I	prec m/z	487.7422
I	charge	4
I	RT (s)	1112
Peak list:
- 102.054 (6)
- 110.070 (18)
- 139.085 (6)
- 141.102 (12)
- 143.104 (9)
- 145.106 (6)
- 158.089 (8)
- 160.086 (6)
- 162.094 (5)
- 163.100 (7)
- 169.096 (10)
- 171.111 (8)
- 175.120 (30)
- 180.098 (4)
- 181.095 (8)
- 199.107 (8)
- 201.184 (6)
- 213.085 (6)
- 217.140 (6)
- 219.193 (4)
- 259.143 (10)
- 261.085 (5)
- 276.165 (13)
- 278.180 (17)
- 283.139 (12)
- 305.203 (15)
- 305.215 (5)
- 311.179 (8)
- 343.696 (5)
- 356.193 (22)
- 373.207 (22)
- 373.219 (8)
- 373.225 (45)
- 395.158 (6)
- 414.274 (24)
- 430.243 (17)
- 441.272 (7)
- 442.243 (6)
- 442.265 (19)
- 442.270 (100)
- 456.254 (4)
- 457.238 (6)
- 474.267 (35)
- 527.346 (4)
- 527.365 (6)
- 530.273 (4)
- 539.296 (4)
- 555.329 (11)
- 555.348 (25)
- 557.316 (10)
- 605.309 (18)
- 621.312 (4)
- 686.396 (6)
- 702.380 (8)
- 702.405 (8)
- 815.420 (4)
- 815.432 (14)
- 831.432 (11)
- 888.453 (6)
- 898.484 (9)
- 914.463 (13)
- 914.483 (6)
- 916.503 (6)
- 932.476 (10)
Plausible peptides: {"(itraq8)-HLM(ox)ETPANEMTPTR": "98%"}
Modifications: an iTRAQ 8-plex tag on the N-terminus and oxidation on M3
Theoretical neutral mass: 1946.9497 Da
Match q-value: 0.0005
Source protein: Cytosol aminopeptidase (LAP3, A0ABI7ZES9)
Location: 219-232
Organism: Felis catus
Neutral mass: 1946.940 Da
Order taken from the database: P6-E9
Annotation: {"b1": 442.270, "y4": 474.267, "y1": 175.120, "b2": 555.348, "a1": 414.274, "y3-17": 356.193, "y5": 605.309, "H immonium": 110.070, "b2^2": 278.180, "b5-18": 914.463, "y2": 276.165, "PAN internal": 283.139, "PA-28 internal": 141.102, "b4": 831.432, "y2-17": 259.143, "b5": 932.476, "PA internal": 169.096, "TP-18 internal": 181.095, "b3": 702.380, "TP-28 internal": 171.111, "y3": 373.219, "TP internal": 199.107, "y4-17": 457.238, "a2": 527.365, "E immonium": 102.054, "y4-18": 456.254}

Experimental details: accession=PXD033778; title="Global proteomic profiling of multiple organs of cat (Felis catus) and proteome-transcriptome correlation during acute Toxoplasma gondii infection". organism=Felis catus. Experimental condition: time: 7 days post-infection. Peptides were generated by digestion with trypsin. Instrument: TripleTOF 5600.